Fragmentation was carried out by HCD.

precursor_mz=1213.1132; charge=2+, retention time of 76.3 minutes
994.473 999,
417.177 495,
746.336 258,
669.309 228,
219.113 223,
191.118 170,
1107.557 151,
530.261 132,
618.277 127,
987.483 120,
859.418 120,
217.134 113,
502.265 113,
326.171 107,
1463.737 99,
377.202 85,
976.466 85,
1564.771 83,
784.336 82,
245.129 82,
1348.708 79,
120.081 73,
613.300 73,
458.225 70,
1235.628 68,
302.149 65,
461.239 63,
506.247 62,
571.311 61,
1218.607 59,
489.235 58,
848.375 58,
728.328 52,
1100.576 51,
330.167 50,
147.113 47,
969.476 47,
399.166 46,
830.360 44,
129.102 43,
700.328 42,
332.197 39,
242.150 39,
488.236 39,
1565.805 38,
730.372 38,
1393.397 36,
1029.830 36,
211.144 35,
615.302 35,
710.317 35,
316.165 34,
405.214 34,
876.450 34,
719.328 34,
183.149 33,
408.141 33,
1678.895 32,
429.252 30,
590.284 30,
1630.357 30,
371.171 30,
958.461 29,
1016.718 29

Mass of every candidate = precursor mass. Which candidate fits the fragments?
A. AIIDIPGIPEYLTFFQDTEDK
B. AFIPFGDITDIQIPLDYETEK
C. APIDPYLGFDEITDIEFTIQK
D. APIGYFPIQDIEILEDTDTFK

B, peptide AFIPFGDITDIQIPLDYETEK.

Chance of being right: 99%
Labelled peaks: 994.473: y(8), 417.177: int(PFGD), 669.309: y(5), 219.113: b(2), 191.118: a(2), 1107.557: y(9), 530.261: int(PFGDI), 618.277: int(PLDYE), 217.134: int(PF-28), 326.171: int(PLD), 1463.737: y(12), 377.202: y(3), 976.466: y(8)-18, 1564.771: y(13), 784.336: y(6), 245.129: int(PF), 1348.708: y(11), 120.081: imm F, 458.225: int(TDIQ), 1235.628: y(10), 302.149: int(PFG), 506.247: y(4), 489.235: int(PLDY), 330.167: int(DIT), 147.113: y(1), 129.102: y(1)-18, 332.197: b(3), 242.150: int(IQ), 488.236: y(4)-18, 211.144: int(IP), 719.328: int(PLDYET), 183.149: int(IP-28), 408.141: int(DYE), 429.252: b(4)